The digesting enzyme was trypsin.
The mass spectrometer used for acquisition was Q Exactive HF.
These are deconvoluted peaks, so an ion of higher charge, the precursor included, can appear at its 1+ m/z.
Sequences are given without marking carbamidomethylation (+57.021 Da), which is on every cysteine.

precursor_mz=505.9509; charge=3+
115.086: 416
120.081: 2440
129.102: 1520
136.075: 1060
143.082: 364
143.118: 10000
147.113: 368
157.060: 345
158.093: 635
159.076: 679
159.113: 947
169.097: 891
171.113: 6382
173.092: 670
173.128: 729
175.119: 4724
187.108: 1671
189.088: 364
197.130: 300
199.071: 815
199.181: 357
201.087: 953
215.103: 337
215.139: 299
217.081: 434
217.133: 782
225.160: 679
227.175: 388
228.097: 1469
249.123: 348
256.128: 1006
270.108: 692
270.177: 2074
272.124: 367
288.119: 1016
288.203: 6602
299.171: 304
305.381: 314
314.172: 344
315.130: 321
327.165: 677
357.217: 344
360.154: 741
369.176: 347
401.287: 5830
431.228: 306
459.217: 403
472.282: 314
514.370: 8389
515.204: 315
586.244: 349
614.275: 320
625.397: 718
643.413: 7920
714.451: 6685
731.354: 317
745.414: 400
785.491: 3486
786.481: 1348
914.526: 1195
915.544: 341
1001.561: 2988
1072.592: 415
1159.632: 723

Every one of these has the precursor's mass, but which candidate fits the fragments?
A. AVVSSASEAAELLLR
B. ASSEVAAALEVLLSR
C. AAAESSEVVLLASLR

A. Ion types: b and y; matched: 14 for A, 2 for B and 3 for C.

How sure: high
Peak labels: {"175.12": "y1", "288.20": "y2", "401.29": "y3", "514.37": "y4", "643.41": "y5", "714.45": "y6", "785.49": "y7", "914.53": "y8", "1001.56": "y9", "1072.59": "y10", "1159.63": "y11", "171.11": "b2", "357.22": "b4", "731.35": "b8", "158.09": "y1-NH3", "625.40": "y5-H2O", "143.12": "a2", "115.09": "int AA-CO", "143.08": "int AA", "159.08": "int SA", "159.11": "int VS-CO", "169.10": "int VS-H2O", "173.09": "int EA-CO", "187.11": "int VS", "189.09": "int SE-CO", "199.07": "int SE-H2O", "199.18": "int LL-CO", "201.09": "int EA", "217.08": "int SE", "227.18": "int LL", "270.11": "int ASE-H2O", "272.12": "int EAA", "288.12": "int ASE", "314.17": "int AEL"}